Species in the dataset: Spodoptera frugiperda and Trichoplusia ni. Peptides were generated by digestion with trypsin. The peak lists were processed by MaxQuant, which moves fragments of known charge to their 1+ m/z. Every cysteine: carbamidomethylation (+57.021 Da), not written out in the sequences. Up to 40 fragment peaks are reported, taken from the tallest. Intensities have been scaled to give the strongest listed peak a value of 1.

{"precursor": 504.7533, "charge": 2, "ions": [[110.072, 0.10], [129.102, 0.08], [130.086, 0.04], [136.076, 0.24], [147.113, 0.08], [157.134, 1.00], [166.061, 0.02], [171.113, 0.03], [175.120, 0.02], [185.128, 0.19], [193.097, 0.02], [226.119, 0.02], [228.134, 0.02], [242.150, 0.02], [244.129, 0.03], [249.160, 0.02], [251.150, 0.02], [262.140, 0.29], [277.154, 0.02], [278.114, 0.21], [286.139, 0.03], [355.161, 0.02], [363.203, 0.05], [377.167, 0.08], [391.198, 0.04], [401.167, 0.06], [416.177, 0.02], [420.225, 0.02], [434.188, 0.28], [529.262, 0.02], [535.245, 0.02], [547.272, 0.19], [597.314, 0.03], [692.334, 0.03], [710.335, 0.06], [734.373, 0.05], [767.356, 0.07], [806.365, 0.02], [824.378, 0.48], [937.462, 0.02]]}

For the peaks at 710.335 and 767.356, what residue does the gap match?
The separation is 57.021, consistent with glycine (G) at residue mass 57.021.

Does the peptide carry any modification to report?
No, none.

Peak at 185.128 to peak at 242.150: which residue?
It works out to 57.022, which fits glycine (G) (residue mass 57.021).

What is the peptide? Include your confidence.
ALGGYLGDDK
P(correct): 99%

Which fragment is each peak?
129.10 y1-H2O; 130.09 y1-NH3; 136.08 imm Y; 147.11 y1; 157.13 a2; 171.11 int(LG); 185.13 b2; 228.13 int(LGG); 242.15 b3; 244.13 y2-H2O; 249.16 int(YL-CO); 262.14 y2; 277.15 int(YL); 278.11 int(GGY); 286.14 int(LGD); 377.17 y3; 391.20 int(LGGY); 401.17 int(LGDD); 416.18 y4-H2O; 434.19 y4; 529.26 y5-H2O; 547.27 y5; 710.34 y6; 767.36 y7; 806.37 y8-H2O; 824.38 y8; 937.46 y9

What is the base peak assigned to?
That peak, m/z 157.134, is a2: the first 2 residues (AL), charge 1+, minus CO.

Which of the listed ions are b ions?
b2 and b3.

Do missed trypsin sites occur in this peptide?
Zero missed sites.

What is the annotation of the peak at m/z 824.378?
m/z 824.378 is labelled y8, which refers to the last 8 residues (GGYLGDDK), charge 1+.